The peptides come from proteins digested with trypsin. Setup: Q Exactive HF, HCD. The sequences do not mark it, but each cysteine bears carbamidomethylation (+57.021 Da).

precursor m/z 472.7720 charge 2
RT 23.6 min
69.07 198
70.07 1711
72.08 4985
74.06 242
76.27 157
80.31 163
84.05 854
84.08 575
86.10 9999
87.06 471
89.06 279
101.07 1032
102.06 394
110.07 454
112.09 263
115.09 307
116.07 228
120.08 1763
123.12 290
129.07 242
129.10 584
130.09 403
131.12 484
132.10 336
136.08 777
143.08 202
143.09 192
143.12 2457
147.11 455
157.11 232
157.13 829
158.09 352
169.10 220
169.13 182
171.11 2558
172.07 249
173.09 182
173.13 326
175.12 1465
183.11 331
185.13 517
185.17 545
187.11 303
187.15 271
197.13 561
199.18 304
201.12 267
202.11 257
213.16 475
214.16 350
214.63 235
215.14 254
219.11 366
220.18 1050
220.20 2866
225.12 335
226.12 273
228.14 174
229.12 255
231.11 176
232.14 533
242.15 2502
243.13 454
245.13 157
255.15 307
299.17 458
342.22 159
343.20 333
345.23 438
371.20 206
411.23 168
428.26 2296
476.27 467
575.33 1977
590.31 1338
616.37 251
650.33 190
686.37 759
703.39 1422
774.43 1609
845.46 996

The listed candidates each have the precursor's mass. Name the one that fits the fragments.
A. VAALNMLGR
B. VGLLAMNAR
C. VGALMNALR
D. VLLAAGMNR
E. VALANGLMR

Chosen: A (VAALNMLGR). Number of matched b and y ions: 10 for A, 2 for B, 3 for C, 3 for D and 6 for E.

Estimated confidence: very strong, 99%
Fragment assignments:
Imm-L/I 86.10
Imm-V 72.08
b2 171.11
b3 242.15
a2 143.12
y7 774.43
y1 175.12
y6 703.39
y5 590.31
y8 845.46
internal AL-CO 157.13
y6-NH3 686.37
y2 232.14
internal AL 185.13
Imm-N 87.06
y4 476.27
internal ALN 299.17
y3 345.23
y1-NH3 158.09
a3 214.16
internal AA-CO 115.09
Imm-R-NH3 112.09
y1-H2O 157.11
internal AA 143.08
internal LN 228.14